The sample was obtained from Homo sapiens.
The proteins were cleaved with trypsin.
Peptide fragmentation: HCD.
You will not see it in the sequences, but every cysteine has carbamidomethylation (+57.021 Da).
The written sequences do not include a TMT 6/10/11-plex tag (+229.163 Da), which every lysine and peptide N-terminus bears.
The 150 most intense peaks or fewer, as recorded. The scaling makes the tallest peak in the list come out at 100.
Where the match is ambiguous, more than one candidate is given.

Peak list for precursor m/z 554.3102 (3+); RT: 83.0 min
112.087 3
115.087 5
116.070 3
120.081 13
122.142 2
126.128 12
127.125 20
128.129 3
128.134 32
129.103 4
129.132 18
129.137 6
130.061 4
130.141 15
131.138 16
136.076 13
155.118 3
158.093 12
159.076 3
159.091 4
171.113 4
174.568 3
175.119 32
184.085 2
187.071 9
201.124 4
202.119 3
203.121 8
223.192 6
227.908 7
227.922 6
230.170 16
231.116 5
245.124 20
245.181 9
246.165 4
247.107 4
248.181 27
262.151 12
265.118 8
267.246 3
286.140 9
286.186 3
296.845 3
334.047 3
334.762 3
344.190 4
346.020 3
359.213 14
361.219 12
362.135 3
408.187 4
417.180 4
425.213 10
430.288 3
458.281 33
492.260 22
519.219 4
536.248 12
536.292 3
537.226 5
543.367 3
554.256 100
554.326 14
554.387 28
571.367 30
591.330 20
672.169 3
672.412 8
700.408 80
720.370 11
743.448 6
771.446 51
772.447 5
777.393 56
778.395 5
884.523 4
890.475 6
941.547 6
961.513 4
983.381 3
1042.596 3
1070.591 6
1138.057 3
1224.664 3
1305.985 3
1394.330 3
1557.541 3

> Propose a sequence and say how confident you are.
- EVLEALGEVMVSR, confident, 99%

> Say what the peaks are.
175.119: y1, 262.151: y2, 361.219: y3, 492.260: y4, 591.330: y5, 720.370: y6, 777.393: y7, 890.475: y8, 961.513: y9, 359.213: b1, 458.281: b2, 571.367: b3, 700.408: b4, 771.446: b5, 884.523: b6, 941.547: b7, 1070.591: b8, 158.093: y1-NH3, 245.124: y2-NH3, 344.190: y3-NH3, 430.288: a2, 543.367: a3, 672.412: a4, 743.448: a5, 1042.596: a8, 159.076: int. GE-CO, 171.113: int. LG, 187.071: int. GE, 203.121: int. VM-CO, 231.116: int. VM, 286.140: int. GEV, 417.180: int. GEVM, 112.087: R-NH3 immonium, 230.170: whole tag, 126.128: reporter ion, 127.125: reporter ion, 128.129: reporter ion, 128.134: reporter ion, 129.132: reporter ion, 129.137: reporter ion, 130.141: reporter ion, 131.138: reporter ion, 772.447: b5 isotope, 778.395: y7 isotope

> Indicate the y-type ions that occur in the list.
y1, y2, y3, y4, y5, y6, y7, y8 and y9.